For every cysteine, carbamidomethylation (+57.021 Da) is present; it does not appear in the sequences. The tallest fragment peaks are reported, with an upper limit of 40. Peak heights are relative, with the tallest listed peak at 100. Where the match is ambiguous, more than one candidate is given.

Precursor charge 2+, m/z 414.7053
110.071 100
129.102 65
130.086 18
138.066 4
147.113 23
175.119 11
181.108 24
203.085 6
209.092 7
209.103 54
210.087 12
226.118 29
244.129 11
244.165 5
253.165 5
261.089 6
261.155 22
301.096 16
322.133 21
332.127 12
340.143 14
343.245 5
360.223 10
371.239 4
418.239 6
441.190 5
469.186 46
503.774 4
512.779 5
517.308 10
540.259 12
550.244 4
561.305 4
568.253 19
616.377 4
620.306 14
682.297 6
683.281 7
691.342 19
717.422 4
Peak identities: 147.113 (y1 +K), 261.155 (y2 +N), 360.223 (y3 +V), 620.306 (y5 +ME), 691.342 (y6 +A), 209.103 (b2 +HA), 340.143 (b3 +M), 469.186 (b4 +E), 568.253 (b5 +V), 682.297 (b6 +N), 129.102 (y1-H2O), 130.086 (y1-NH3), 244.129 (y2-NH3), 322.133 (b3-H2O), 550.244 (b5-H2O), 181.108 (a2), 441.190 (a4), 540.259 (a5), 203.085 (AM internal), 261.089 (ME internal), 332.127 (AME internal), 110.071 (Imm-H)
Proposed sequence: HAMEVNK
Match confidence: 0.99
Theoretical neutral mass: 827.3960 Da
Error: +0.1 ppm
Intensity explained: 79%
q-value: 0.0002
From protein: Nebulette (NEBL, O76041)
Neutral mass: 827.396 Da
Residues the ladder does not order: none

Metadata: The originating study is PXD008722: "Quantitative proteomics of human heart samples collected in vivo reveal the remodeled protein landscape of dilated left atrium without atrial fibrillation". The sample under study is from Homo sapiens. Sample details: material: right atrium biopsy; clinical group: mitral valve regurgitation; fraction: 9. Enzyme used for proteolysis: trypsin. Recorded with HCD fragmentation (instrument: Q Exactive).